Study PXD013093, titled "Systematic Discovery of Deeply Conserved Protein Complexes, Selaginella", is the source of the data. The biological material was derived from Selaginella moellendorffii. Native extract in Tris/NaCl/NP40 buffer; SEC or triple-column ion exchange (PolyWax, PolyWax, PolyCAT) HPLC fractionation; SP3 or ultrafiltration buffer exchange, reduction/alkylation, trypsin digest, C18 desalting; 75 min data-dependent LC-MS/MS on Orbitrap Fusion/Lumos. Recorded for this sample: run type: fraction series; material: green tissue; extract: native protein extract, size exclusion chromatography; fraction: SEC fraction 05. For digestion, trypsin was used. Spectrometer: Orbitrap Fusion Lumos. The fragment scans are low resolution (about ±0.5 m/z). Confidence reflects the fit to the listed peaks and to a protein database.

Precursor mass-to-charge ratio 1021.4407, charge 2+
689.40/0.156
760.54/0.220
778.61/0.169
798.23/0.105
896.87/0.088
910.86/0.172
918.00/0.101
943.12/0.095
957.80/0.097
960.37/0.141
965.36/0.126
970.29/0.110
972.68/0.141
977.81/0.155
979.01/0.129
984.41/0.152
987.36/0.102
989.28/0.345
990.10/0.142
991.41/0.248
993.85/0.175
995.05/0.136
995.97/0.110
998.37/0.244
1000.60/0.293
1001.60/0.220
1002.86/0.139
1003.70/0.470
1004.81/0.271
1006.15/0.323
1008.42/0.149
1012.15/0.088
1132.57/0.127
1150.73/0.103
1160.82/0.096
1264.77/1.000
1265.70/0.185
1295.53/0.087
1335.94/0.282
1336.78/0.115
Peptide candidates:
#1 SM(+15.99)LETEAPQETM(+15.99)ADTEAR, probability 0.90
Modifications: oxidation on M2 and oxidation on M12; Theoretical neutral mass: 2040.8616 Da; Matched intensity: 39%; Backbone bonds with an ion: 4 of 17; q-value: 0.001; Measured neutral mass: 2040.867 Da; Residues whose order the peaks leave open: S1-E6, P8-Q9, T11-R18
Assigned peaks:
mz,ion
760.54,b7-H2O
778.61,b7
1003.70,b9
1004.81,b9 iso1
1132.57,b10
1150.73,y10-NH3
1264.77,y11
1265.70,y11 iso1
1335.94,y12
1336.78,y12 iso1